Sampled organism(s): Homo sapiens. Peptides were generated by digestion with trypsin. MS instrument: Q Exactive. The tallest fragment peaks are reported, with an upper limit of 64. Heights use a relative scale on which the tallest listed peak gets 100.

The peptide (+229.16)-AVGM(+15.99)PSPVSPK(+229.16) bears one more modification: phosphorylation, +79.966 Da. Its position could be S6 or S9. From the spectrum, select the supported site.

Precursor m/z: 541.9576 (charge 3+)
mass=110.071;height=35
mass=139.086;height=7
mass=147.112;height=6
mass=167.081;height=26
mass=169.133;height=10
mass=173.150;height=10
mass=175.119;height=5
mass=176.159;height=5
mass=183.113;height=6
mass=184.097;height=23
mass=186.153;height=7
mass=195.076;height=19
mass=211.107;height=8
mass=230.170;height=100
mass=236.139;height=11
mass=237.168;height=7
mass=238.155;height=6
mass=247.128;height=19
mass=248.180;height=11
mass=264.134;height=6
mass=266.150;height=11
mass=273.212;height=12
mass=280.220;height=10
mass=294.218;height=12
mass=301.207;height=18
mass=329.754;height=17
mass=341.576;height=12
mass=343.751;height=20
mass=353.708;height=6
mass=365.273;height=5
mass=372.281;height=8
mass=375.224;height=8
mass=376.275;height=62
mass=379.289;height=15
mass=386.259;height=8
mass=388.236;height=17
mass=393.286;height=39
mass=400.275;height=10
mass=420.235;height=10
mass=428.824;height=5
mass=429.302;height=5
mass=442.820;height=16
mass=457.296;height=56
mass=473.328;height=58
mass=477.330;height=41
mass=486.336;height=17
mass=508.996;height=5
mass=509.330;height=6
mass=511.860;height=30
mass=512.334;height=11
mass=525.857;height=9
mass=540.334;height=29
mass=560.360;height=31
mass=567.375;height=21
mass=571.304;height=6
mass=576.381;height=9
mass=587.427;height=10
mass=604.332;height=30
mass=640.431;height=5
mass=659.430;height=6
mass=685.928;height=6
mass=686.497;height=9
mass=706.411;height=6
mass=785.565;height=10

Looking at y3+ at 560.360 and y4+ at 659.430, the match is with S6, not with S9. Position of the modification: S6. Written out: (+229.16)-AVGM(+15.99)PS(+79.97)PVSPK(+229.16).

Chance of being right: 99%
Fragment ions: 230.170 cleaved tag, 237.168 y2++, 273.212 a1+, 301.207 b1+, 372.281 a2+, 376.275 y1+, 400.275 b2+, 429.302 a3+, 457.296 b3+, 473.328 y2+, 540.334 b4-CH4SO+, 560.360 y3+, 604.332 b4+, 659.430 y4+